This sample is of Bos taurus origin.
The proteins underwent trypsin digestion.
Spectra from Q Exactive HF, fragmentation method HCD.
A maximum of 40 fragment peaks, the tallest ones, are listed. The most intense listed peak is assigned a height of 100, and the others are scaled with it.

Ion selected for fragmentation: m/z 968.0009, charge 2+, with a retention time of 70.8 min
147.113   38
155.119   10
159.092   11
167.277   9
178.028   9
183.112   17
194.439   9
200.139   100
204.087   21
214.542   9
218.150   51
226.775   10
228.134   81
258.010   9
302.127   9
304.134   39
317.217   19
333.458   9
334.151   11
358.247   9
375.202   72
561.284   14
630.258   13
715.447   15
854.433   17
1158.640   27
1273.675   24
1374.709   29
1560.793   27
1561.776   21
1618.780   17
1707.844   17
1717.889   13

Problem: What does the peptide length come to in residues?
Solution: The peptide has 16 residues.

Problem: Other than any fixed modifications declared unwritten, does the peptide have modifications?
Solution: No.

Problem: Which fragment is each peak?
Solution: 147.113 is y_1 | 218.150 is y_2 | 317.217 is y_3 | 715.447 is y_6 | 1158.640 is y_10 | 1273.675 is y_11 | 1374.709 is y_12 | 1560.793 is y_13 | 1707.844 is y_14 | 854.433 is y_14 2+ | 228.134 is b_2 | 375.202 is b_3 | 561.284 is b_4 | 1618.780 is b_13 | 200.139 is a_2 | 334.151 is internal FW | 159.092 is W immonium

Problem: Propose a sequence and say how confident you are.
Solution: NIFWTDSQLDRIEVAK 0.99

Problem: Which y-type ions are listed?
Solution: y1, y2, y3, y6, y10, y11, y12, y13 and y14.